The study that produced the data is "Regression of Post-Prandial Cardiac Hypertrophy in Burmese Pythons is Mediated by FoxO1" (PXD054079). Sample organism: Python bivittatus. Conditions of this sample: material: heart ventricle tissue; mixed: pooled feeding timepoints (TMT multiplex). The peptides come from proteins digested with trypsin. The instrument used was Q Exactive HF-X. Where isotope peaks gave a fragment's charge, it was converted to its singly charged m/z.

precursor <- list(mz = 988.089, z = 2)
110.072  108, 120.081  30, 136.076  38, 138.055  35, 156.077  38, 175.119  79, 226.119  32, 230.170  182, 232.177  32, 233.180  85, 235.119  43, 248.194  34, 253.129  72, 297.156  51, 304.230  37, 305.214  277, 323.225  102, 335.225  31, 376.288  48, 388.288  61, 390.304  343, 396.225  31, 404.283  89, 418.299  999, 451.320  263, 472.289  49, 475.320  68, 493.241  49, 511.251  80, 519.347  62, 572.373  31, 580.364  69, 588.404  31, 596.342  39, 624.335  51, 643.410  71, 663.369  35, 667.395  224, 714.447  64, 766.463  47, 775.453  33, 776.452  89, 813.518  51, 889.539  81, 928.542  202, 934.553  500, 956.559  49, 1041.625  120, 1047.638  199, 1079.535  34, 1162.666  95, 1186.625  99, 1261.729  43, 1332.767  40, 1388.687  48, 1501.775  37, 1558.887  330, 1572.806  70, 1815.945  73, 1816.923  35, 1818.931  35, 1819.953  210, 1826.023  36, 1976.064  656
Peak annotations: [(451.32, "y1"), (580.36, "y2"), (667.40, "y3"), (766.46, "y4"), (934.55, "y6"), (1047.64, "y7"), (1162.67, "y8"), (1261.73, "y9"), (1332.77, "y10"), (418.30, "b1"), (572.37, "b3"), (643.41, "b4"), (714.45, "b5"), (813.52, "b6"), (928.54, "b7"), (1041.63, "b8"), (390.30, "a1"), (226.12, "internal PGA"), (297.16, "internal PGAA"), (396.23, "internal PGAAV"), (511.25, "internal PGAAVD"), (305.21, "cleaved tag")]
Potential peptides:
1. [+304.2071]-LPGAAVDLPAVSEK[+304.2071] [99%]
Chemical formula: C77[13C]14H153N17[15N]4O26
Bonds covered: 11 of 13
Species: Python bivittatus
Termini: one end was not made by the enzyme
Order taken from the database: P2-G3, P9-A10